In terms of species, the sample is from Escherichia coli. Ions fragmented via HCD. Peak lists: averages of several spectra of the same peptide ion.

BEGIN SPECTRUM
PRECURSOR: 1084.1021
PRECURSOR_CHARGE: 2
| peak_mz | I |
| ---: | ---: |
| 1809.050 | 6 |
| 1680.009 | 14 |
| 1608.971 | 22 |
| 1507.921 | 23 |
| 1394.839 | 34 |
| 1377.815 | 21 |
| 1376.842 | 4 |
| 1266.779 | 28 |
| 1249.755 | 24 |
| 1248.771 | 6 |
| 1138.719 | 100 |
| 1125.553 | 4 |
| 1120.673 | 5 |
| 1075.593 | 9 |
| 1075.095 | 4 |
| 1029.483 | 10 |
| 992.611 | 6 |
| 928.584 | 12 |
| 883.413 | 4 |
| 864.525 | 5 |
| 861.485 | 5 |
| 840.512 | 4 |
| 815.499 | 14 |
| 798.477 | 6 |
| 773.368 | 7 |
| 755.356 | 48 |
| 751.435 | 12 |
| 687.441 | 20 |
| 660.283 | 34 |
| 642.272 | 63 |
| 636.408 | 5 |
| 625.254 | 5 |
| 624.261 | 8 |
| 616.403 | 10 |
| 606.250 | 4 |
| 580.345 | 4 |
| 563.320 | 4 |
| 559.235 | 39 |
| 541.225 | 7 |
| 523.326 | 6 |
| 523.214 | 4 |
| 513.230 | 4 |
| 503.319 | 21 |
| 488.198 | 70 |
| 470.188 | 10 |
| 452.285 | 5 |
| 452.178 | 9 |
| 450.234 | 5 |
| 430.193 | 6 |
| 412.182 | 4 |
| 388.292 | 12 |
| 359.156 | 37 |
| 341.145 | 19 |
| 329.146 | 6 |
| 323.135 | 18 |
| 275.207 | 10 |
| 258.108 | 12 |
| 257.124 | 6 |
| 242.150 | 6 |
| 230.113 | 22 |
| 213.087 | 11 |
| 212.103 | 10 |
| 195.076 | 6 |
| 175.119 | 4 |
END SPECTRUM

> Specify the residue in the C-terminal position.
Lysine [K].

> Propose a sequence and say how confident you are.
[+42.0106]-STQEATLQQPLLQAIDLKK
Confidence: 0.99

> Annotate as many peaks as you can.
{"int(TQ-H2O)": 212.103, "b2-H2O": 213.087, "int(TQ)": 230.113, "int(LQ)": 242.150, "int(QQ)": 257.124, "int(QE)": 258.108, "y2": 275.207, "int(QEA)": 329.146, "b3-H2O": 341.145, "b3": 359.156, "y3": 388.292, "int(TQEA)": 430.193, "int(QPLL)": 452.285, "b4-H2O": 470.188, "b4": 488.198, "y4": 503.319, "int(PLLQA)": 523.326, "b5-H2O": 541.225, "b5": 559.235, "y5": 616.403, "int(PLLQAI)": 636.408, "b6-H2O": 642.272, "b6": 660.283, "y6": 687.441, "b7-H2O": 755.356, "b7": 773.368, "y7-NH3": 798.477, "y7": 815.499, "y15(2+)": 840.512, "b8-H2O": 883.413, "y8": 928.584, "b9": 1029.483, "precursor-H2O(2+)": 1075.095, "precursor-NH3(2+)": 1075.593, "y10": 1138.719, "y11-H2O": 1248.771, "y11-NH3": 1249.755, "y11": 1266.779, "y12-NH3": 1377.815, "y12": 1394.839, "y13": 1507.921, "y14": 1608.971, "y15": 1680.009, "y16": 1809.050}

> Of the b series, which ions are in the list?
b3, b4, b5, b6, b7 and b9.

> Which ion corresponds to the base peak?
m/z 1138.719 is assigned as y10, that is, the last 10 residues (PLLQAIDLKK), charge 1+.

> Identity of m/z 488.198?
At m/z 488.198 the ion is b4, which denotes the first 4 residues (STQE), charge 1+.

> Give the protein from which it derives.
Dipeptide transport ATP-binding protein DppF (dppF, P37313), residues 2 to 20.